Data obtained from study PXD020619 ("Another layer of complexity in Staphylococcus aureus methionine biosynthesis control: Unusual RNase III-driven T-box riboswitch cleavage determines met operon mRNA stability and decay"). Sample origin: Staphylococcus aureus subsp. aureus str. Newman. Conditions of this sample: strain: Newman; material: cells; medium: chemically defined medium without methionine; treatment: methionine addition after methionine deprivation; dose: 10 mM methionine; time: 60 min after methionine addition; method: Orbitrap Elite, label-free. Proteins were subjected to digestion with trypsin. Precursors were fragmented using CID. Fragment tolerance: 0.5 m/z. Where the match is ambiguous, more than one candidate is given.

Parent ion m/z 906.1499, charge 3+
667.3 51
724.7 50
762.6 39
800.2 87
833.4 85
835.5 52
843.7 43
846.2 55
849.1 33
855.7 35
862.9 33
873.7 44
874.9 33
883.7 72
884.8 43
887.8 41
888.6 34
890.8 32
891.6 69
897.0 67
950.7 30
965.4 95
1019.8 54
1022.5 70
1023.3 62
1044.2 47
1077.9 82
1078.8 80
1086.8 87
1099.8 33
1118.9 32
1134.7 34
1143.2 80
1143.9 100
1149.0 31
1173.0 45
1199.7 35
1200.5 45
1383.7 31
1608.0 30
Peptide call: AFVILQDHTAGDDTLVKELQQFVK via the M+1 peak [90%]
Calculated mass: 2714.4279 Da
Bonds covered: 12 of 23
Protein's organism: Staphylococcus aureus
Fragment matches: y12++ or y19+++ (724.7), y6 or y20+++ (762.6), y21+++ (800.2), y22+++ (833.4), y15++ (846.2), b16++ (849.1), y7 (891.6), y16++ (897.0), y17++ (965.4), y8 (1019.8), y18++ (1022.5), y19++ (1086.8), y9 (1118.9), y20++ (1143.2), y21++ (1199.7), b13 (1383.7)